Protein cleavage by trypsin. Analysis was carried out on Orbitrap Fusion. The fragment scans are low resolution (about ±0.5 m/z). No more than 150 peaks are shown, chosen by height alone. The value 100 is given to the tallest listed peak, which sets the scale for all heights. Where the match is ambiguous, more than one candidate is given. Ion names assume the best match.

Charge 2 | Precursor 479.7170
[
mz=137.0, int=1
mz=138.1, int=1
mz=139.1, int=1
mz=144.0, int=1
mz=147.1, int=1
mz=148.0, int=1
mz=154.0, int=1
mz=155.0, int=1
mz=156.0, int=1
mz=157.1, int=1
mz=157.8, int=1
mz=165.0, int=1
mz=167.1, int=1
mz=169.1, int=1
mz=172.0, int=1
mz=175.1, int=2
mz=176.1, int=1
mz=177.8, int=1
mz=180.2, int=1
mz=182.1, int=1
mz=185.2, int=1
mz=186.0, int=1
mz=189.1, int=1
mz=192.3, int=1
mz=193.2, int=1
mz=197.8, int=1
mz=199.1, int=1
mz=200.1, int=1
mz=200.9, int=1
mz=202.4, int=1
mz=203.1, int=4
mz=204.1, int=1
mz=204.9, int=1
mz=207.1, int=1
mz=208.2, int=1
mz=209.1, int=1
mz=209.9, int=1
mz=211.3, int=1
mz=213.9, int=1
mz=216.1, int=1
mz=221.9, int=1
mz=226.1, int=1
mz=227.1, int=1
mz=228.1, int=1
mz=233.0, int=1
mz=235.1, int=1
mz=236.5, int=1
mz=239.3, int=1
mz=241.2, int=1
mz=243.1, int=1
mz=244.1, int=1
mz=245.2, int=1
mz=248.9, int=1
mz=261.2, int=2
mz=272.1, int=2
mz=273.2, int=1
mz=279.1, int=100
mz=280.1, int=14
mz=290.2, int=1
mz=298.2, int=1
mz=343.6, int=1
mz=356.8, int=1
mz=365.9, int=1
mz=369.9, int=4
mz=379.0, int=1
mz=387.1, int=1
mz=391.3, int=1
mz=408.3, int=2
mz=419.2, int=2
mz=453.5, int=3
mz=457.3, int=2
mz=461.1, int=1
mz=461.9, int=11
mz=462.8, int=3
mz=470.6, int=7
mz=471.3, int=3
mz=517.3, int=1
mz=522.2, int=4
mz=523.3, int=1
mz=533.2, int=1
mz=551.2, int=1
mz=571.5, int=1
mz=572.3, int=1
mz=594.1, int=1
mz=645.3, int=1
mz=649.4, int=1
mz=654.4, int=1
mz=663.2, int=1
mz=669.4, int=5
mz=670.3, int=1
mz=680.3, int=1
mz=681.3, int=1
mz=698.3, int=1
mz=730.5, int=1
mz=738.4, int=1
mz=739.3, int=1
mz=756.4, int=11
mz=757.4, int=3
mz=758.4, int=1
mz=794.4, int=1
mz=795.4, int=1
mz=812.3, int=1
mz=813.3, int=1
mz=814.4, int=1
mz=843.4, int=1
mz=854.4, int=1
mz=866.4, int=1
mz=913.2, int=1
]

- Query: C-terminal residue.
  It is lysine (K).

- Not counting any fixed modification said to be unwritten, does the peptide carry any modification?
  No modifications to list.

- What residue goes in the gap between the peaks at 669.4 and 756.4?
  The observed gap, 87.0, agrees with the residue mass of serine (S), 87.0.

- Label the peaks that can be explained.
  m/z 408.3: y3 +FNK
m/z 522.2: y4 +N
m/z 669.4: y5 +F
m/z 756.4: y6 +S
m/z 203.1: b2 +DS
m/z 369.9: y6-H2O++
m/z 272.1: b3-H2O
m/z 523.3: y4 M+1
m/z 670.3: y5 M+1
m/z 757.4: y6 M+1

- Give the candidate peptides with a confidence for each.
  DSSFNFNK (0.99)

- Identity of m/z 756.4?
  Peak m/z 756.4 -> y6: the last 6 residues (SFNFNK), charge 1+.